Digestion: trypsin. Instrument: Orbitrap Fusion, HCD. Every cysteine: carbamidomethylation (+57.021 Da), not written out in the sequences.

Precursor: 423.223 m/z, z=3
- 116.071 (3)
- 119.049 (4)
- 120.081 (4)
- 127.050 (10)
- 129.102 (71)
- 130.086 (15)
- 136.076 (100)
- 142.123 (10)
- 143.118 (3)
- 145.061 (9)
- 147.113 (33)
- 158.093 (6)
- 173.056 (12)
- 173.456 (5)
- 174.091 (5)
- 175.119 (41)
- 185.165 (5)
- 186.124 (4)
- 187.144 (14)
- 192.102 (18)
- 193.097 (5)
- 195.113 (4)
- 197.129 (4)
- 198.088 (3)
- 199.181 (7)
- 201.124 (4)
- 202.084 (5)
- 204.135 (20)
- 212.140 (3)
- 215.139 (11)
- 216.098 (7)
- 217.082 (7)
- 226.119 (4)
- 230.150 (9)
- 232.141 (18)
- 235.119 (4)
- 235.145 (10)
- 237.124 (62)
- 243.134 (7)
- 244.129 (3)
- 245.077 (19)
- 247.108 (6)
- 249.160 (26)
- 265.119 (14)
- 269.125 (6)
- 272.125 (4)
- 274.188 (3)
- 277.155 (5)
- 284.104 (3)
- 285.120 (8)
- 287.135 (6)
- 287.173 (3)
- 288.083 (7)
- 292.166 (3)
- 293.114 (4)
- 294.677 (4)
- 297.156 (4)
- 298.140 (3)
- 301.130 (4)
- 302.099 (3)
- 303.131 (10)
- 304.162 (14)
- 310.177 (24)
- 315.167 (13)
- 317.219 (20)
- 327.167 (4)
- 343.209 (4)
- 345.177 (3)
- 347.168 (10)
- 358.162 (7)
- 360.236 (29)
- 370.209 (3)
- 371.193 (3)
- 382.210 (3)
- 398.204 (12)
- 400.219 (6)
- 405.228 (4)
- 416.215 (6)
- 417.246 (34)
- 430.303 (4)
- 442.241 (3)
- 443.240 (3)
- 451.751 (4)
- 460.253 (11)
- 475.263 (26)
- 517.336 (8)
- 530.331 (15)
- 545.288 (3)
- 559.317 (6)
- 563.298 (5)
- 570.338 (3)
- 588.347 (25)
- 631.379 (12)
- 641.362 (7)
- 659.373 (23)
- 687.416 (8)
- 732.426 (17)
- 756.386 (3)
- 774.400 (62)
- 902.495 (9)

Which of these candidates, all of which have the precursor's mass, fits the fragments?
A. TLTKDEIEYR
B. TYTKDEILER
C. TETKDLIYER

Choice B (TYTKDEILER). The number of matched b and y ions is 3 for A, 9 for B and 2 for C.

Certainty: very high, 99%
Assignments:
immonium Y: 136.076
a2: 237.124
y6: 774.400
y1: 175.119
y3: 417.246
y5: 659.373
y4: 530.331
y2: 304.162
b2: 265.119
y7: 902.495
y5-H2O: 641.362
internal DEI: 358.162
y1-NH3: 158.093
y2-NH3: 287.135
y3-NH3: 400.219
b2-H2O: 247.108
internal TKD-H2O: 327.167
y7^2: 451.751
y6-H2O: 756.386
internal TKD: 345.177
y7-NH3^2: 443.240